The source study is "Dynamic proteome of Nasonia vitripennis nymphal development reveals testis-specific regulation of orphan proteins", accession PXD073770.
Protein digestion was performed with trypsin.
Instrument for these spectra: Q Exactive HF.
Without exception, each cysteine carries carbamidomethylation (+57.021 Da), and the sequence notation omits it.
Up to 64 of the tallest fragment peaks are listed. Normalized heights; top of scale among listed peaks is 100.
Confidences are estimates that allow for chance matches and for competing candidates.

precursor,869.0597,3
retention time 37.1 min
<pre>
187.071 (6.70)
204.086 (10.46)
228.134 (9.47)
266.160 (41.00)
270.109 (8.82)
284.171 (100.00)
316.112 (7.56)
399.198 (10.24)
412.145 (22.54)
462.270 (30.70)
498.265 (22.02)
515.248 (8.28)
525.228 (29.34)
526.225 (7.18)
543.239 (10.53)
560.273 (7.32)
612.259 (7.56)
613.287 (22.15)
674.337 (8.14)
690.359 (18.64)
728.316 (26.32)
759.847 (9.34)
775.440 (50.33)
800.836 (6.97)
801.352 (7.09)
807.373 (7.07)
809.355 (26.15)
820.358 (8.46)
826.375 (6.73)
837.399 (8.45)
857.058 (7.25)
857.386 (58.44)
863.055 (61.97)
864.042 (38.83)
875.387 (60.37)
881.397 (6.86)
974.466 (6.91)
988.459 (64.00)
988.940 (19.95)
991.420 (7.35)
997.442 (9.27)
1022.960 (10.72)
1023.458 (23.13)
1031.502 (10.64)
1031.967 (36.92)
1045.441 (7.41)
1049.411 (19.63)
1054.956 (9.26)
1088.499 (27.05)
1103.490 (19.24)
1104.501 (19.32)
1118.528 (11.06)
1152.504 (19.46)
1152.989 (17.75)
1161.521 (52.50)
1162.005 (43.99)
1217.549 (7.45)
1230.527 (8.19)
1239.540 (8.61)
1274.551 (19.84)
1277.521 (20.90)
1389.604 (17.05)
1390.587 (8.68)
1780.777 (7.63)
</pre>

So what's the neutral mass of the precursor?
It is 2604.157 Da, since (m/z − 1.00728) × 3 gives that value.

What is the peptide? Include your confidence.
EGENLSSKQDKDGNDLFDDVDHK - 0.99

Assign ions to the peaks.
y2 = 284.17 | y3 = 399.20 | y4 = 498.27 | y5 = 613.29 | y6 = 728.32 | y7 = 875.39 | y8 = 988.46 | y9 = 1103.49 | y10 = 1217.55 | y11 = 1274.55 | y12 = 1389.60 | y18²⁺ = 1031.97 | b2 = 187.07 | b3 = 316.11 | b5 = 543.24 | b10 = 1088.50 | b15²⁺ = 809.36 | b21²⁺ = 1161.52 | y2-H2O = 266.16 | y7-H2O = 857.39 | y18-H2O²⁺ = 1022.96 | y18-NH3²⁺ = 1023.46 | b4-H2O = 412.15 | b5-H2O = 525.23 | b5-NH3 = 526.23 | b6-H2O = 612.26 | b15-NH3²⁺ = 800.84 | b19-H2O²⁺ = 1045.44 | b21-H2O²⁺ = 1152.50 | b21-NH3²⁺ = 1152.99 | a5 = 515.25 | precursor-H2O³⁺ = 863.06 | int NL = 228.13 | y9 isotope = 1104.50

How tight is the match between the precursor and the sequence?
The m/z calculates to 869.0598, so the error is -0.1 ppm.

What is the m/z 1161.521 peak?
The ion b21²⁺ gives the peak at m/z 1161.521; it corresponds to the first 21 residues (EGENLSSKQDKDGNDLFDDVD), charge 2+.